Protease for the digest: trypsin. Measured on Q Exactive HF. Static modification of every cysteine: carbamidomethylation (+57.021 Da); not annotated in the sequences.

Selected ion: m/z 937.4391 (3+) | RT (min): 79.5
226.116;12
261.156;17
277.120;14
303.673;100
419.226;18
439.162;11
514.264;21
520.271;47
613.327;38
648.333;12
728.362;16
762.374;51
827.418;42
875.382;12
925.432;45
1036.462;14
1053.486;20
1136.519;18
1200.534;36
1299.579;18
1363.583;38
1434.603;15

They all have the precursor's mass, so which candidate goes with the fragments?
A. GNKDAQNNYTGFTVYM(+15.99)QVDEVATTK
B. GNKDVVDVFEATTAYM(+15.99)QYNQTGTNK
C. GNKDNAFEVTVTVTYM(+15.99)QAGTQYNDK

Option B, GNKDVVDVFEATTAYM(+15.99)QYNQTGTNK.

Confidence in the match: 0.99
Peak identities: 261.156: y2, 277.120: internal-FE, 419.226: y4, 439.162: internal-YM(+15.99)Q, 514.264: b5, 520.271: y5, 613.327: b6, 648.333: y6, 728.362: b7, 762.374: y7, 827.418: b8, 925.432: y8, 1036.462: y9-NH3, 1053.486: y9, 1200.534: y10, 1363.583: y11